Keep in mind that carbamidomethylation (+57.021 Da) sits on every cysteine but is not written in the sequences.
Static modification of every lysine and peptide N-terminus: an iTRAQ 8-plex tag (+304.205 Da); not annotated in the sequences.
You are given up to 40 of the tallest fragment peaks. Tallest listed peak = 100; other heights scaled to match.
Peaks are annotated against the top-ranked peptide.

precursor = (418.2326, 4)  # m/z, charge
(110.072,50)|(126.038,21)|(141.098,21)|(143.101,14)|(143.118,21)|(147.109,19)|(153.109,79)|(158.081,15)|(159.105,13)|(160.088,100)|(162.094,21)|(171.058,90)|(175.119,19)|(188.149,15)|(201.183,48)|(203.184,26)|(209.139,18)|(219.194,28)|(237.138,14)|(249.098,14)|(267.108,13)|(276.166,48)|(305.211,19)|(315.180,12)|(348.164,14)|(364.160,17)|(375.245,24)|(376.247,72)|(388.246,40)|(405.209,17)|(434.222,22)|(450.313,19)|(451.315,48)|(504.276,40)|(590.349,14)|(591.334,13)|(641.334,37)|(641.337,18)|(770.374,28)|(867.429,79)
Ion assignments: 175.119 = y1 +R, 276.166 = y2 +T, 405.209 = y3 +E, 504.276 = y4 +V, 641.337 = y5 +H, 770.374 = y6 +E, 867.429 = y7 +P, 434.222 = y7(2+), 591.334 = b3 +TQG, 364.160 = internal PEH, 110.072 = Imm-H, 305.211 = tag ion
Best match: TQGLVPEHVETR, probability 0.99
Modifications: only the fixed ones; Chemical formula: C65[13C]7H120N21[15N]O23; Calculated mass: 1668.9102 Da; Error: -5.3 ppm; Matched intensity: 30%; Cleavages seen: 8 of 11; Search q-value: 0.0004; Measured neutral mass: 1668.901 Da; Residues the ladder does not order: T1-G3, L4-V5

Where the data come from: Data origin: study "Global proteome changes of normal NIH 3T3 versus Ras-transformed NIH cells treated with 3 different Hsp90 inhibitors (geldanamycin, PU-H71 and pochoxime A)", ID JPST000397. Biological source: Mus musculus. Experimental condition: material: cultured fibroblast cells; time: 24 h treatment; medium: DMEM with 10% fetal bovine serum; mixed in run: normal NIH-3T3 and Ras-transformed NIH-3T3 cells treated with vehicle (DMSO), geldanamycin, PU-H71 or pochoxime A. Enzyme: trypsin. Spectra from TripleTOF 5600.